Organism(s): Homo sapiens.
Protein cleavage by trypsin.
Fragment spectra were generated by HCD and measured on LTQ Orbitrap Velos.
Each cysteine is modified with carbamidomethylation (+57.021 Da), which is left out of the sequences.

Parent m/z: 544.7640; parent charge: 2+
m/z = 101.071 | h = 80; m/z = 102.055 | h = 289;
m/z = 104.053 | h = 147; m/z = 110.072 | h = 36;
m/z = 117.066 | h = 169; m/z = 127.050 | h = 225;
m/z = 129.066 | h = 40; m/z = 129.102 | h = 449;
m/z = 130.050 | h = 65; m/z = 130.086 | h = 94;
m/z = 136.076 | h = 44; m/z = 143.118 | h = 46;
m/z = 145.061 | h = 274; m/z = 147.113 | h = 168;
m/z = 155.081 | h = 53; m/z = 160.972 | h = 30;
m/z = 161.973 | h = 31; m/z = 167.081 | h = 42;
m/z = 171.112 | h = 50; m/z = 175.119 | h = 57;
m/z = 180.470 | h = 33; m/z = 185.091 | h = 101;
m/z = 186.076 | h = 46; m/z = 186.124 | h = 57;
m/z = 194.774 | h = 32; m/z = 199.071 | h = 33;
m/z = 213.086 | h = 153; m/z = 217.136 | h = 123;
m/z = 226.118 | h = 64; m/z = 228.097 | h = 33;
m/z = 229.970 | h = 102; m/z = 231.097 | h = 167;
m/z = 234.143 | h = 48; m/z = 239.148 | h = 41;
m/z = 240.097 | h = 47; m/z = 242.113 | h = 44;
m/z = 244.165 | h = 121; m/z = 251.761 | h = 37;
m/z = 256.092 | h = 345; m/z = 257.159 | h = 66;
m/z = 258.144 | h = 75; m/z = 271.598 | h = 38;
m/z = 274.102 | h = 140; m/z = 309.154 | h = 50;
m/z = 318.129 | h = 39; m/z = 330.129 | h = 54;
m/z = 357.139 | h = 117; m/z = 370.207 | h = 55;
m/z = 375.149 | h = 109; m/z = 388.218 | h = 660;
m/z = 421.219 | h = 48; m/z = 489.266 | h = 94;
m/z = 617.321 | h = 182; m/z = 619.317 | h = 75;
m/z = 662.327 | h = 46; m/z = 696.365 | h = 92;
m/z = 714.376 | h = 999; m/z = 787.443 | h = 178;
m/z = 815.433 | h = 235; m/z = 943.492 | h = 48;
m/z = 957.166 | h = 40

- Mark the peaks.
  101.071 int GA-CO, 102.055 immonium E, 117.066 a2, 127.050 b2-H2O, 129.066 int GA, 129.102 y1-H2O, 130.086 y1-NH3, 145.061 b2, 147.113 y1, 155.081 int PG, 213.086 int ET-H2O, 226.118 int PGA, 231.097 int ET, 234.143 y2, 242.113 int PGS, 256.092 b3-H2O, 274.102 b3, 318.129 int SET, 357.139 b4-H2O, 370.207 y4-H2O, 375.149 b4, 388.218 y4, 489.266 y5, 617.321 y7, 696.365 y8-H2O, 714.376 y8, 815.433 y9

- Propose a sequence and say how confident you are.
  GSETPGATPGSK
Match confidence: 99%

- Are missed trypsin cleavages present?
  None present.

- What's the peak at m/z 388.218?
  m/z 388.218 is due to y4, that is, the last 4 residues (PGSK), charge 1+.

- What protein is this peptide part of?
  Splicing factor 3B subunit 1 (SF3B1, O75533), residues 241 to 252.